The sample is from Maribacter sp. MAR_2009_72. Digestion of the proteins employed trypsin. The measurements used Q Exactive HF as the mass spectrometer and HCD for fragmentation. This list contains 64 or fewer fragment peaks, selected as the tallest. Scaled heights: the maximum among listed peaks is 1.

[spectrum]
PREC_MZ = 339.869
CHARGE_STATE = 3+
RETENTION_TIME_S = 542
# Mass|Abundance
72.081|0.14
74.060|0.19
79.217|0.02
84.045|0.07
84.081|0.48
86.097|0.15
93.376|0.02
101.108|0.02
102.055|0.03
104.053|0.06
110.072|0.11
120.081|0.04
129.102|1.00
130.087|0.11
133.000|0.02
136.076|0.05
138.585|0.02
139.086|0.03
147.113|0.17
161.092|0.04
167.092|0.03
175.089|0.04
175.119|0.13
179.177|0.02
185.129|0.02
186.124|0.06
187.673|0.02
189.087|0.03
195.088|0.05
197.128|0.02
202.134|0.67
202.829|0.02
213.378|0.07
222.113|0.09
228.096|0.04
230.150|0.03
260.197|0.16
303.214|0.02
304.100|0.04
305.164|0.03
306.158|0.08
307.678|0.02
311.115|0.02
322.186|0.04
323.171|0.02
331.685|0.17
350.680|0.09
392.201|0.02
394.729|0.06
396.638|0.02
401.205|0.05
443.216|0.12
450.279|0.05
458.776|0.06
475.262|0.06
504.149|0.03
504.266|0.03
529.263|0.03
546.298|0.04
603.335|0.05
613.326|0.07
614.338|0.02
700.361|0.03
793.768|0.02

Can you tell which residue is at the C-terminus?
K, lysine.

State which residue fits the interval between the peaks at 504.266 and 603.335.
A difference of 99.069 is observed; it matches valine (V), residue mass 99.068.

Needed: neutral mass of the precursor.
Taking the proton mass 1.00728 off the m/z and then multiplying by 3 gives 1016.585 Da.

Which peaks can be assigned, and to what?
| m/z | ion |
|---|---|
| 147.113 | y1+ |
| 74.060 | y1++ |
| 260.197 | y2+ |
| 504.266 | y4+ |
| 603.335 | y5+ |
| 394.729 | y7++ |
| 458.776 | y8++ |
| 230.150 | b2+ |
| 129.102 | y1-H2O+ |
| 130.087 | y1-NH3+ |
| 72.081 | immonium V |
| 84.045 | immonium E-H2O |
| 84.081 | immonium K-NH3 |
| 86.097 | immonium L/I |
| 101.108 | immonium K |
| 102.055 | immonium E |

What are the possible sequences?
TKGKVEDLK (0.99)